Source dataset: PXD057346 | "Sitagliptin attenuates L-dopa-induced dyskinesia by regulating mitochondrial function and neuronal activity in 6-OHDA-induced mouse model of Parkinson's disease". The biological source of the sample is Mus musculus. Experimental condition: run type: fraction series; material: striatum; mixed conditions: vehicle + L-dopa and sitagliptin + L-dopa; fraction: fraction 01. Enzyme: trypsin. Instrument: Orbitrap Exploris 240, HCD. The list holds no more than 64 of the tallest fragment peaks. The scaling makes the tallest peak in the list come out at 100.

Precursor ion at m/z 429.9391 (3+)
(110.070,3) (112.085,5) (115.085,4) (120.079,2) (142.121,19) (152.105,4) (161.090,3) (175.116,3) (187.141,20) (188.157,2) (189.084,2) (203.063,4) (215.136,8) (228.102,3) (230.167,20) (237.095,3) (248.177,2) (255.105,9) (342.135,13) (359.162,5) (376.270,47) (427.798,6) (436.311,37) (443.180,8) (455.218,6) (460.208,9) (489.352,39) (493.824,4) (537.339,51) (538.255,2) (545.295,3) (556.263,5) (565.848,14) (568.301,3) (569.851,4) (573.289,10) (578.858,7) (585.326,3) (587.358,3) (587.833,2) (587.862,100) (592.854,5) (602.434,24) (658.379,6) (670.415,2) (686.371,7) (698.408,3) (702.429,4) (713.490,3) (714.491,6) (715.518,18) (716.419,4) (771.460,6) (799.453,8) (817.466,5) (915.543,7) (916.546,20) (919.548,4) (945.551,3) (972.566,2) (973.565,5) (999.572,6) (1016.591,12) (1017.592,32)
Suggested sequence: ITSDRLLIK(+229.16)
Match confidence: almost certain
Mods: a TMT 6/10/11-plex tag on K9; Calculated monoisotopic mass: 1286.8125 Da; Share of listed intensity explained: 66%; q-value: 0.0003; Order taken from the database: none
Ion assignments:
112.085 → imm(R-NH3)
161.090 → int TS-CO
187.141 → a2
189.084 → int TS
203.063 → int SD
215.136 → b2
230.167 → cleaved tag
359.162 → int SDR
376.270 → y1
427.798 → y5-NH3++
436.311 → y5++
460.208 → int TSDR
489.352 → y2
493.824 → y6++
537.339 → y7++
545.295 → a5
556.263 → b5-NH3
573.289 → b5
578.858 → y8-H2O++
587.862 → y8++
602.434 → y3
658.379 → a6
686.371 → b6
715.518 → y4
771.460 → a7
799.453 → b7